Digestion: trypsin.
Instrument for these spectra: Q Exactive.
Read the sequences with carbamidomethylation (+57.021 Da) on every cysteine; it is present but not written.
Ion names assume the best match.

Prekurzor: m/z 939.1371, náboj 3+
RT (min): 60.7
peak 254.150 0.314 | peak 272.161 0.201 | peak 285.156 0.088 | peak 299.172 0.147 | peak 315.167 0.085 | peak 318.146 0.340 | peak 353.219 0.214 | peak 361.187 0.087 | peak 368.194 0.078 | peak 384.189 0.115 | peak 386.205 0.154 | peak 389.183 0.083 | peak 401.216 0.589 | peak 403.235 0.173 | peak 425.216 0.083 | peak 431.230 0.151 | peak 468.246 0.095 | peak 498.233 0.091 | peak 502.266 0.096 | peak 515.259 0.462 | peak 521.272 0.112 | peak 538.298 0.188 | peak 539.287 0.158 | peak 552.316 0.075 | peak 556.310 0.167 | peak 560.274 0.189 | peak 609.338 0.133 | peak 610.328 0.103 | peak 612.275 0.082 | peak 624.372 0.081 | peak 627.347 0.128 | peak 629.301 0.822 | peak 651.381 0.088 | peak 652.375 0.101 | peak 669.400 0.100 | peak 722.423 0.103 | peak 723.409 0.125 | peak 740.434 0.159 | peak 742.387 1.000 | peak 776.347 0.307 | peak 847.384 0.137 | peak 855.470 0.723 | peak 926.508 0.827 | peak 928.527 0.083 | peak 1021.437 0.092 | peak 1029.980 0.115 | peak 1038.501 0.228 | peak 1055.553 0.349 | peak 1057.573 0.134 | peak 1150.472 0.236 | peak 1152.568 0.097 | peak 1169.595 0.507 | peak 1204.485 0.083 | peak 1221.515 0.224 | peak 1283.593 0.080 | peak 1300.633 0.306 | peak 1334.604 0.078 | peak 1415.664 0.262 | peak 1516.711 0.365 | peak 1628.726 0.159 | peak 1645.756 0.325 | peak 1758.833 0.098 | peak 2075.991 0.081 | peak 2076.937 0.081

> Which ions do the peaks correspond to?
y3 +PER	401.216
y4 +N	515.259
y5 +N	629.301
y6 +L	742.387
y7 +L	855.470
y8 +A	926.508
y9 +E	1055.553
y10 +N	1169.595
y11 +M	1300.633
y12 +D	1415.664
y13 +T	1516.711
y14 +E	1645.756
y15 +I	1758.833
y18 +PGY	2075.991
y18++	1038.501
b3 +GIT	272.161
b6 +VNA	556.310
b7 +I	669.400
b8 +A	740.434
b11 +PGY	1057.573
y3-NH3	384.189
y4-NH3	498.233
y5-NH3	612.275
y10-NH3	1152.568
y14-NH3	1628.726
y18-NH3++	1029.980
b3-H2O	254.150
b4-H2O	353.219
b5-NH3	468.246
b6-H2O	538.298
b6-NH3	539.287
b7-H2O	651.381
b7-NH3	652.375
b8-H2O	722.423
b8-NH3	723.409
internal-VNA	285.156
internal-NAI	299.172
internal-TVN	315.167
internal-PGY	318.146
internal-TVNA	386.205
internal-APGY	389.183
internal-PGYI	431.230
internal-PGYIE	560.274

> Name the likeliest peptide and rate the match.
1. GITVNAIAPGYIETDMNEALLNNPER | 99%

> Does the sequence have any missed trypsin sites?
None.

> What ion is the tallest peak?
The ion at m/z 742.387 is y6, corresponding to the last 6 residues (LNNPER), charge 1+.

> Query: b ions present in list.
b3, b6, b7, b8 and b11.